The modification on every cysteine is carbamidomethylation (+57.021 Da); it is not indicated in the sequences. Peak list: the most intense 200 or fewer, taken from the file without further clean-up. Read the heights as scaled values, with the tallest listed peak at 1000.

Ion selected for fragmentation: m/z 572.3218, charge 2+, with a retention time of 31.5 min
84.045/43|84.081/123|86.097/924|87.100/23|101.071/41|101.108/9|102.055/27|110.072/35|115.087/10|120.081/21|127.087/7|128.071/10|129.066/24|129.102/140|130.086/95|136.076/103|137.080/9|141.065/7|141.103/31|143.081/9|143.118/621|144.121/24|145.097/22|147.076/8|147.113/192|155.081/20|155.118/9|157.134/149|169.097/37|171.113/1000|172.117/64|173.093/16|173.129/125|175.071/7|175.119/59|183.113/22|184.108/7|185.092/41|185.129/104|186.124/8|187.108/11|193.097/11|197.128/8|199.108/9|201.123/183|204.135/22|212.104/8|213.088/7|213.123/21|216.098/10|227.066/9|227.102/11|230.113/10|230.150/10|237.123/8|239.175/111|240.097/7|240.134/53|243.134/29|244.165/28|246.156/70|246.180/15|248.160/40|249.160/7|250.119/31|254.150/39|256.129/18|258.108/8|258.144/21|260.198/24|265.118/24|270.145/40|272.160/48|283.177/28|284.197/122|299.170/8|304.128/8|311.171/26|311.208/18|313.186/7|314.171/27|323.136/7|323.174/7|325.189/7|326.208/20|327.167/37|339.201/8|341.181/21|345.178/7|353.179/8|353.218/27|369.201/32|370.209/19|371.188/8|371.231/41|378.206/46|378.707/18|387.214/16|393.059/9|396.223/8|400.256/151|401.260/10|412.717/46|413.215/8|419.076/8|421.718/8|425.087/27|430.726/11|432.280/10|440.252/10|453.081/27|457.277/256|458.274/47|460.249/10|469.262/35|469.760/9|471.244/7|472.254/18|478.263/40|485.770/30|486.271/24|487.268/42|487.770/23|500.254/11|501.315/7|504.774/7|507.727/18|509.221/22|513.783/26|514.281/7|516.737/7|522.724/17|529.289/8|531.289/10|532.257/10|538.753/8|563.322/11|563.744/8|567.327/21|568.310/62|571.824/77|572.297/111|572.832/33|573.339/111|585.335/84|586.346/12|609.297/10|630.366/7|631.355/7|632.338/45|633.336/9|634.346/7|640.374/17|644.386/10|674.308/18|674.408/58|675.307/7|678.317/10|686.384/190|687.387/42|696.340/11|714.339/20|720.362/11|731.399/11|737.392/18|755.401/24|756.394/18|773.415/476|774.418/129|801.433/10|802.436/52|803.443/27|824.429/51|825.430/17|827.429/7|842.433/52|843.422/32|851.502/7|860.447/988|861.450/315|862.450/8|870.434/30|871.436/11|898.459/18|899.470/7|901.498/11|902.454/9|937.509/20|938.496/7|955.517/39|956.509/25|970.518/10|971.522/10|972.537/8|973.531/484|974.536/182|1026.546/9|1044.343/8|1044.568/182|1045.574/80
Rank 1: VAISSTQGPGVK
Reliability: 50%
Lower-ranked matches: VALSSTQGPGVK (confidence 50%)
Fragment assignments, assuming the first: 84.045 is imm Q-NH3; 84.081 is imm K-NH3; 86.097 is imm L/I; 87.100 is imm L/I isotope; 101.071 is imm Q; 101.108 is imm K; 127.087 is internal GP-CO; 129.102 is y1-H2O; 130.086 is y1-NH3; 143.118 is a2; 144.121 is a2 isotope; 147.076 is internal SS-CO; 147.113 is y1; 155.081 is internal GP; 157.134 is internal AI-CO; 171.113 is b2; 172.117 is b2 isotope; 173.129 is internal IS-CO; 175.071 is internal SS; 183.113 is internal IS-H2O; 185.129 is internal AI; 201.123 is internal IS; 212.104 is internal GPG; 230.113 is internal TQ; 246.180 is y2; 254.150 is internal PGV; 272.160 is internal AIS; 284.197 is b3; 311.171 is internal GPGV; 353.218 is b4-H2O; 371.231 is b4; 378.206 is y8-H2O 2+; 378.707 is y8-H2O 2+ isotope; 387.214 is y8 2+; 400.256 is y4; 401.260 is y4 isotope; 421.718 is y9-H2O 2+; 430.726 is y9 2+; 440.252 is b5-H2O; 457.277 is y5; 478.263 is y10-H2O 2+; 487.268 is y10 2+; 487.770 is y10 2+ isotope; 513.783 is y11-H2O 2+; 514.281 is y11-H2O 2+ isotope; 563.322 is precursor-H2O 2+; 568.310 is y6-NH3; 585.335 is y6; 686.384 is y7; 687.387 is y7 isotope; 755.401 is y8-H2O; 756.394 is y8-NH3; 773.415 is y8; 774.418 is y8 isotope; 842.433 is y9-H2O; 843.422 is y9-NH3; 860.447 is y9; 861.450 is y9 isotope; 862.450 is y9 2nd isotope; 898.459 is b10; 899.470 is b10 isotope; 955.517 is y10-H2O; 973.531 is y10; 974.536 is y10 isotope; 1044.568 is y11; 1045.574 is y11 isotope

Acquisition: Species: Methylocystis hydrogenophila. Sample conditions: strain: SC2; material: cells. The sample was digested using trypsin. Spectra were acquired on Q Exactive.